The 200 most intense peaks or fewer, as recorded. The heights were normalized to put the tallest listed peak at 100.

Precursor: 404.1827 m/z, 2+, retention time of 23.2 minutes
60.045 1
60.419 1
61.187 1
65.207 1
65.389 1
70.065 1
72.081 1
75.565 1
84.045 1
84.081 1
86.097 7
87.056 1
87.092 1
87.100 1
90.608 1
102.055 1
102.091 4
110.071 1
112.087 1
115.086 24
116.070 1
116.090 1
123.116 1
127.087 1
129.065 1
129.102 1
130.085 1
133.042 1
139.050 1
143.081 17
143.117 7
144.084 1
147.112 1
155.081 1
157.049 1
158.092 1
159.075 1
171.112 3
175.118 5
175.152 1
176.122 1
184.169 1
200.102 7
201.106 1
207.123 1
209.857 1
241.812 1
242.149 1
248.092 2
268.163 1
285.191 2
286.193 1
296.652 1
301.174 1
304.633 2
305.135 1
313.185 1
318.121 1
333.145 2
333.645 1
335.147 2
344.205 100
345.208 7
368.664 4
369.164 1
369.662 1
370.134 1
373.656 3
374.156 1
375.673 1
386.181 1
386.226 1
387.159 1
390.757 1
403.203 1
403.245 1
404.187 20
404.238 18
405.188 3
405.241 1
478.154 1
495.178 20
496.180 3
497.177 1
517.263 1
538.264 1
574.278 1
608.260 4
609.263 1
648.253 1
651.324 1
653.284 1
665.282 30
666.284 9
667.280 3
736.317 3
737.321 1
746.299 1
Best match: AAGLC(+57.02)C(+57.02)R [confident]
Mods: carbamidomethylation on C5 and carbamidomethylation on C6
Intensity explained: 47%
Bond coverage: 6 of 6
Taxon: Homo sapiens
Neutral mass: 806.351 Da
Order taken from the database: none
Marked peaks:
- 175.118: y1
- 335.147: y2
- 495.178: y3
- 608.260: y4
- 304.633: y4++
- 665.282: y5
- 333.145: y5++
- 736.317: y6
- 368.664: y6++
- 143.081: b2
- 200.102: b3
- 313.185: b4
- 158.092: y1-NH3
- 318.121: y2-NH3
- 478.154: y3-NH3
- 648.253: y5-NH3
- 115.086: a2
- 285.191: a4
- 129.065: int AG
- 143.117: int GL-CO
- 171.112: int GL
- 242.149: int AGL
- 86.097: L/I immonium
- 112.087: R-NH3 immonium
- 133.042: C(cam) immonium
- 87.100: L/I immonium 13C
- 116.090: a2 13C
- 144.084: b2 13C
- 176.122: y1 13C
- 201.106: b3 13C
- 286.193: a4 13C
- 305.135: y4++ 13C
- 333.645: y5++ 13C
- 369.164: y6++ 13C
- 369.662: y6++ 13C2
- 496.180: y3 13C
- 609.263: y4 13C
- 666.284: y5 13C
- 737.321: y6 13C

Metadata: Derived from Homo sapiens. The sample: strain: HEK293T; material: immunoprecipitated Flag-tagged G6PD (gel band); extract: anti-Flag immunoprecipitation, in-gel tryptic digest. Enzymatic digestion was performed using trypsin. Measured on Q Exactive (HCD).